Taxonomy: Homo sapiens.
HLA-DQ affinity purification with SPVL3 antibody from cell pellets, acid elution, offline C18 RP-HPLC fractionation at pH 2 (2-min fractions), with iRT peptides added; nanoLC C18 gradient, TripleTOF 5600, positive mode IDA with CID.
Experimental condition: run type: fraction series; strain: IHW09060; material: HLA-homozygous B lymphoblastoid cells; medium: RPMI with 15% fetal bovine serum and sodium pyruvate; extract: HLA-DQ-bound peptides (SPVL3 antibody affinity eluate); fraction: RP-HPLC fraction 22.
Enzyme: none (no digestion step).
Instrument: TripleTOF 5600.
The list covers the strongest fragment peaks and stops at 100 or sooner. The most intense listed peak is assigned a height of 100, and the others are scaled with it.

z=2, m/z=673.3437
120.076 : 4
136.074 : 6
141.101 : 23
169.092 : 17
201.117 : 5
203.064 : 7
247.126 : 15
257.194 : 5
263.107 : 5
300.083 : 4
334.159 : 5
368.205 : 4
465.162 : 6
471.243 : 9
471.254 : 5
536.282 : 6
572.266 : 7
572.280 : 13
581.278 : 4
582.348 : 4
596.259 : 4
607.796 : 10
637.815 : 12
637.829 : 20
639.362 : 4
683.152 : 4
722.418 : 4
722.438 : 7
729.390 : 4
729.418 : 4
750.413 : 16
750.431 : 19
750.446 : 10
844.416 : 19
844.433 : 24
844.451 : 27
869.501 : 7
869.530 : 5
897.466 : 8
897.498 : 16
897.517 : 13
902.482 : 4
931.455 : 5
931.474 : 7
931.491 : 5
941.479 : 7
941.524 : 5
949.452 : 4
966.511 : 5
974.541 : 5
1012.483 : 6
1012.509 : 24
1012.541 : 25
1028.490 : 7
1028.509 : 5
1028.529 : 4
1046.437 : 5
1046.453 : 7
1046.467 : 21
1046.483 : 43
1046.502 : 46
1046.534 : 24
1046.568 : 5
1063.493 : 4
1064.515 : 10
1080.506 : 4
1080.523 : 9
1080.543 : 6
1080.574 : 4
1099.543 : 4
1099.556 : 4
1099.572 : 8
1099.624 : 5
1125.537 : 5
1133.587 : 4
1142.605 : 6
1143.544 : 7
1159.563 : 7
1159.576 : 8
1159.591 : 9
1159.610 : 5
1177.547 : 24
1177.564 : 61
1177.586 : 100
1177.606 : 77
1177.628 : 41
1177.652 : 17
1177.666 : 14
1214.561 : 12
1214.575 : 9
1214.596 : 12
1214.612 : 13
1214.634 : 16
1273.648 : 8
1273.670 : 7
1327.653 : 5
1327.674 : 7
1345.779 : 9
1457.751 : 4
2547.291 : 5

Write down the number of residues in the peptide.
It has 12 residues.

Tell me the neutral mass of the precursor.
Using (m/z − 1.00728) × 2, the mass is 1344.673 Da.

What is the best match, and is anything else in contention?
1) APPNRTIFDSDL - 99%

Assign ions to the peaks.
247.126: y2 | 334.159: y3 | 596.259: y5 | 966.511: y8 | 1080.523: y9 | 1177.586: y10 | 637.829: y11++ | 169.092: b2 | 536.282: b5 | 750.431: b7 | 897.498: b8 | 1012.509: b9 | 1099.556: b10 | 1214.575: b11 | 607.796: b11++ | 949.452: y8-NH3 | 1063.493: y9-NH3 | 1159.576: y10-H2O | 141.101: a2 | 722.438: a7 | 869.501: a8 | 368.205: int. PNR | 465.162: int. FDSD

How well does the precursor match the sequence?
The calculated m/z is 673.3410, so the error is +4.1 ppm.

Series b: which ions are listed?
b2, b5, b7, b8, b9, b10 and b11.